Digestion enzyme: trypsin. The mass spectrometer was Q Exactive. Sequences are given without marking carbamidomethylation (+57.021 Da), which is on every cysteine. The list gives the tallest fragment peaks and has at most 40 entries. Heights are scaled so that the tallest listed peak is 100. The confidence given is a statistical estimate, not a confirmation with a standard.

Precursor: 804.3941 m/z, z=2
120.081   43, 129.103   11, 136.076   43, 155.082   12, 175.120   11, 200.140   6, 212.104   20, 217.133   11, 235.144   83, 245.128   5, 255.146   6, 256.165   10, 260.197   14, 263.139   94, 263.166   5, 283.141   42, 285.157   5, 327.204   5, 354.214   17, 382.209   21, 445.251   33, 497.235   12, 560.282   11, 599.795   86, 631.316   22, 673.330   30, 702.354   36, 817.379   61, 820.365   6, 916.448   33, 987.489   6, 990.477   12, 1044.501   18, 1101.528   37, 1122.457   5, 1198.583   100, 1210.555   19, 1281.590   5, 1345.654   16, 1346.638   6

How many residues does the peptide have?
16 residues in total.

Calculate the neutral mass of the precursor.
Computed: 1606.774 Da. Method: (m/z − 1.00728) × 2.

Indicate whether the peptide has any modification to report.
No, nothing to report.

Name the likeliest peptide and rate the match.
- YVFPGGAVDAADAQAR 99%

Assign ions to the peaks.
1198.583 [y13], 263.139 [b2], 599.795 [y13(2+)], 235.144 [a2], 817.379 [y8], 136.076 [imm(Y)], 120.081 [imm(F)], 283.141 [int. PGGA], 1101.528 [y12], 702.354 [y7], 445.251 [y4], 916.448 [y9], 673.330 [y14(2+)], 631.316 [y6], 382.209 [a3], 212.104 [int. PGG], 1044.501 [y11], 1345.654 [y14], 155.082 [int. PG], 497.235 [int. PGGAVD], 175.120 [y1], 560.282 [y5], 987.489 [y10], 245.128 [b2-18], 285.157 [int. GGAV]

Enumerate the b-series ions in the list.
b2.

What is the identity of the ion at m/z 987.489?
m/z 987.489 is identified as y10, representing the last 10 residues (AVDAADAQAR), charge 1+.

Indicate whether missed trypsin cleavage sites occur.
None.